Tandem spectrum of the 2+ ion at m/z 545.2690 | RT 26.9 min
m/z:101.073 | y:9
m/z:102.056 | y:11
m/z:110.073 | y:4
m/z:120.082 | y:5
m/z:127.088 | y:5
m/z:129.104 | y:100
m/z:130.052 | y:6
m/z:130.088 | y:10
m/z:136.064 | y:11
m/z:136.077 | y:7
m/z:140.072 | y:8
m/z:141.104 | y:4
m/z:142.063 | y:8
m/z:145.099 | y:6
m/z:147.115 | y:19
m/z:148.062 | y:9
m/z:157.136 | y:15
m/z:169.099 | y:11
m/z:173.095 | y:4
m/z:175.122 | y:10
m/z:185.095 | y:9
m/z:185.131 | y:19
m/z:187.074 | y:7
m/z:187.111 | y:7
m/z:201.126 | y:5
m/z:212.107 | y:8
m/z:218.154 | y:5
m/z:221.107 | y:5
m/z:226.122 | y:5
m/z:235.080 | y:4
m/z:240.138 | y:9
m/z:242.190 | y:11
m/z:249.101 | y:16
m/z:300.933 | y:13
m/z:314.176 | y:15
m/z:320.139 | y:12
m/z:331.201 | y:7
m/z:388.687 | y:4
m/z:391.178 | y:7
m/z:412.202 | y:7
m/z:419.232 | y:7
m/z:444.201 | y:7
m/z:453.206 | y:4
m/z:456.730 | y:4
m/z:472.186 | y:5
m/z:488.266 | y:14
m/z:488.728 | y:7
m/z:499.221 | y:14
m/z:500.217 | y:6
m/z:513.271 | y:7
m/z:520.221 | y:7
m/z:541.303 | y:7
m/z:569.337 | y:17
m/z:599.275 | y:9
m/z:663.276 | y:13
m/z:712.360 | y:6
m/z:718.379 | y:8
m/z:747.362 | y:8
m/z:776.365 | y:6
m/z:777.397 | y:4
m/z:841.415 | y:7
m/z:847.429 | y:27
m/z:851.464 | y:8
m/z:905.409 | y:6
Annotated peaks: {"y1 +R": 175.122, "y5": 663.276, "y6 +L": 776.365, "y6^2+": 388.687, "y7 +E": 905.409, "y7^2+": 453.206, "y8^2+ +A": 488.728, "b2 +IA": 185.131, "b3 +E": 314.176, "y7-CH4SO": 841.415, "y7-H2O^2+": 444.201, "y8-CH4SO^2+": 456.730, "a2": 157.136, "parent-CH4SO^2+": 513.271, "imm E": 102.056, "imm H": 110.073}
Proposed peptide: IAELGM[Oxidation]M[Oxidation]HR
Certainty: 0.99
Formula: C44H76N14O14S2 | Mass error: +11.7 ppm | Bond coverage: 5 of 8

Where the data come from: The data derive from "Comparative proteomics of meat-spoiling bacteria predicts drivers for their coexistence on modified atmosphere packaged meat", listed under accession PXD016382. The sample: material: bacterial cells; medium: meat simulation medium; time: exponential growth phase. Digestion protease: trypsin. Tandem mass spectra were obtained on Q Exactive HF-X by means of HCD fragmentation.